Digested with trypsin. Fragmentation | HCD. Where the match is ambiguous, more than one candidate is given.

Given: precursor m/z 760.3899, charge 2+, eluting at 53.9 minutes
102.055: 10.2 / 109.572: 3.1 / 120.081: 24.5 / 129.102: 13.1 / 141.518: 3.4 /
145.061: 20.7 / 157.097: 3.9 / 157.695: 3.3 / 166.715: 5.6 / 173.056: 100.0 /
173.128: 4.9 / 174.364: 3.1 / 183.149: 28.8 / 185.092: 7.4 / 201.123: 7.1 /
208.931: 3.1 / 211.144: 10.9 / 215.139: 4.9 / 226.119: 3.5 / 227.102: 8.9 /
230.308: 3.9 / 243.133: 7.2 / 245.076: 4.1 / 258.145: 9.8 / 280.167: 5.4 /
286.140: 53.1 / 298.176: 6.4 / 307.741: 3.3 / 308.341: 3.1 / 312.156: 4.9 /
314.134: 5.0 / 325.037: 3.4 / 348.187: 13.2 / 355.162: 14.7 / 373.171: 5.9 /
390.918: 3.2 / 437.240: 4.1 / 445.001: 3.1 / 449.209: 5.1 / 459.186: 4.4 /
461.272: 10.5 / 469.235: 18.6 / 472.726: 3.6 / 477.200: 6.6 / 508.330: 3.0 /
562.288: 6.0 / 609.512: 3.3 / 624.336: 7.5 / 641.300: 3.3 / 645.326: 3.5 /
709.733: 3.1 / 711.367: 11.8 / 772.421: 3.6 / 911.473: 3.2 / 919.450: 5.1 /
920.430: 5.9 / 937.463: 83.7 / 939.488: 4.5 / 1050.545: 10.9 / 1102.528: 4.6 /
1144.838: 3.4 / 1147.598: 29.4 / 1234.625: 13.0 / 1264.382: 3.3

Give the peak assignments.
348.187 = y3 +SNK | 461.272 = y4 +L | 624.336 = y5 +Y | 711.367 = y6 +S | 937.463 = y8 +PE | 469.235 = y8^2+ | 1050.545 = y9 +L | 1147.598 = y10 +P | 1234.625 = y11 +S | 173.056 = b1 +(+43.01)-E | 286.140 = b2 +L | 373.171 = b3 +S | 129.102 = y1-H2O | 919.450 = y8-H2O | 920.430 = y8-NH3 | 355.162 = b3-H2O | 145.061 = a1 | 258.145 = a2 | 157.097 = int(SP-CO) | 173.128 = int(LS-CO) | 183.149 = int(PL-CO) | 185.092 = int(SP) | 201.123 = int(LS) | 211.144 = int(PL) | 227.102 = int(PE) | 280.167 = int(LSP-H2O) | 298.176 = int(LSP) | 314.134 = int(PES) | 437.240 = int(PLPE) | 477.200 = int(PESY) | 102.055 = E immonium

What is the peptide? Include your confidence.
* (+43.01)-ELSPLPESYLSNK: 99%

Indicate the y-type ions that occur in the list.
y3, y4, y5, y6, y8, y9, y10 and y11.

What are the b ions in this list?
b1, b2 and b3.